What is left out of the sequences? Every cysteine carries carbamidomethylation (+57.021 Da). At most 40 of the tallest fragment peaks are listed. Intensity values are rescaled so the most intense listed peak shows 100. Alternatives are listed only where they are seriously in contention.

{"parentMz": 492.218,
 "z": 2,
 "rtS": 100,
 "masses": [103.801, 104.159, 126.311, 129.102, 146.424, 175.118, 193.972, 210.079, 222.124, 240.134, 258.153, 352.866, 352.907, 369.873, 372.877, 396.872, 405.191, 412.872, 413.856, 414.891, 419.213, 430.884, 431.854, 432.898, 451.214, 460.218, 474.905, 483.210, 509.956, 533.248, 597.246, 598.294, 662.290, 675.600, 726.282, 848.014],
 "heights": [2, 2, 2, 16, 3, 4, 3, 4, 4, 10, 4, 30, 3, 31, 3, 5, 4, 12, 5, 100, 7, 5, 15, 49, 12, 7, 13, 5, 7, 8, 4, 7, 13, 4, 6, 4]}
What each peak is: 662.29 b5, 240.13 b2-H2O, 533.25 y4-CH4SO, 460.22 precursor-CH4SO²⁺, 726.28 y5, 483.21 precursor-H2O²⁺, 405.19 y3-CH4SO, 597.25 y4, 175.12 y1
Potential peptides:
1. EKEQM(ox)M(ox)R: 0.90
Explained intensity: 15%
Observed mass: 982.421 Da
Order taken from the database: E1-K2, Q4-M5

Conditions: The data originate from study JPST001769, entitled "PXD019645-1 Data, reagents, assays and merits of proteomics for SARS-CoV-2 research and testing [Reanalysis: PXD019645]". Digestion enzyme: trypsin. Acquired on Orbitrap Fusion Lumos.